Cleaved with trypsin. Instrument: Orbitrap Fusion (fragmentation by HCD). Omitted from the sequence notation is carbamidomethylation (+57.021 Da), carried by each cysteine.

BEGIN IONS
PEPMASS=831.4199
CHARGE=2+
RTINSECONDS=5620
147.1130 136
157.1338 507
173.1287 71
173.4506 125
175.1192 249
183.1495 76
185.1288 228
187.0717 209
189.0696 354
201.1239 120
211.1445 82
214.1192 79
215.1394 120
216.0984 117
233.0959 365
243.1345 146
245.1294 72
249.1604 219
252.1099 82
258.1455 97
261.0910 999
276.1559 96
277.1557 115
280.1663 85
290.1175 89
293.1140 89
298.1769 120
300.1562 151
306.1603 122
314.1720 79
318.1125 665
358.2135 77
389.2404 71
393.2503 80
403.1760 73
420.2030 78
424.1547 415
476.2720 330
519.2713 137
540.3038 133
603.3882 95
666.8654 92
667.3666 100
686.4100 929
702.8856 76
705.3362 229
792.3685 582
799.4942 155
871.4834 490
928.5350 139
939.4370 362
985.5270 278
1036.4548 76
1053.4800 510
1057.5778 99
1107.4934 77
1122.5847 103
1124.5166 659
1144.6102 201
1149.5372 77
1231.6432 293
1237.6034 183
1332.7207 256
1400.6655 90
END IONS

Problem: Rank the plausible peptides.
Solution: MGELSSEELPLSLEK
How sure: 0.99
Other contenders: none found

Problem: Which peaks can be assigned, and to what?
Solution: y1 (147.11), b2 (189.07), y2-H2O (258.15), y2 (276.16), int PLS-H2O (280.17), a3 (290.12), int PLS (298.18), int GEL (300.16), b3 (318.11), y3 (389.24), y4 (476.27), int PLSLE (540.30), y6 (686.41), y7 (799.49), y8 (928.54), y9 (1057.58), y10 (1144.61), y11 (1231.64)

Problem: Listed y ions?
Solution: y1, y2, y3, y4, y6, y7, y8, y9, y10 and y11.

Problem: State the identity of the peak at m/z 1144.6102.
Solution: Identity of m/z 1144.6102: y10 - the last 10 residues (SEELPLSLEK), charge 1+.